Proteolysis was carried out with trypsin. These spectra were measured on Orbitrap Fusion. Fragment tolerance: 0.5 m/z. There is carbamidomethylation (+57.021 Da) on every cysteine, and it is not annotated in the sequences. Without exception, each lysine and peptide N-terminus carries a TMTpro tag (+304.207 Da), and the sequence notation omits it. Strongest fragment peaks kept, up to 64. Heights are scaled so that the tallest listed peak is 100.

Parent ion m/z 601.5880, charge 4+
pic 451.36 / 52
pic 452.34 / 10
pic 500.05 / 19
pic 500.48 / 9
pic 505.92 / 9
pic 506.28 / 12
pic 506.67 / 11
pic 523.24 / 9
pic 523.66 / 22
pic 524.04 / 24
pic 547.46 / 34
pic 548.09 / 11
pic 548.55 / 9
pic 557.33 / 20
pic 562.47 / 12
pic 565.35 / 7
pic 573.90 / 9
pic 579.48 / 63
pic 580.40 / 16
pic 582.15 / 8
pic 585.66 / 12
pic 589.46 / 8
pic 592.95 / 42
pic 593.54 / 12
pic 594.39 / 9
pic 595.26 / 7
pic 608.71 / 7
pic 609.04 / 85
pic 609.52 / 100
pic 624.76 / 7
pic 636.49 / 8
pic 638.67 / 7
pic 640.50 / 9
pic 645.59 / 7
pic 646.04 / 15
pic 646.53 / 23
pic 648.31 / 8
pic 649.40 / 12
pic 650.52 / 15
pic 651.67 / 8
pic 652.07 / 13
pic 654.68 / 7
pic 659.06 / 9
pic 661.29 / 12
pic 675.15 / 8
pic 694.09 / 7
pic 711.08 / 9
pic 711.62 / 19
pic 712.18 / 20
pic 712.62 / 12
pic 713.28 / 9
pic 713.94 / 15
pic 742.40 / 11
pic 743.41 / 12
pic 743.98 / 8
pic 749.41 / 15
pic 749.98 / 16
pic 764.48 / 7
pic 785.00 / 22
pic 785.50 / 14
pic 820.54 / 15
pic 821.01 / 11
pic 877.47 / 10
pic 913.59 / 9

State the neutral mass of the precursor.
That works out to 2402.323 Da: (m/z − 1.00728) × 4.

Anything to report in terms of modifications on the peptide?
No, there is none to report.

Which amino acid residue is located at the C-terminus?
The residue is lysine (K).

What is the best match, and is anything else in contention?
MEWNKEAAANAQK
Reliability: secure

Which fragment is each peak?
451.36: y1
579.48: y2
650.52: y3
764.48: y4
565.35: b2
713.94: b6^2
785.00: b8^2
820.54: b9^2
547.46: b2-H2O
452.34: y1+i
580.40: y2+i
651.67: y3+i

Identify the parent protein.
Cysteine rich secretory protein 3 (CRISP3, F7FY55), residues 113 to 125; the same sequence is also encoded elsewhere (other genes: 1).

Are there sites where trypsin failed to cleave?
1 skipped, after K5.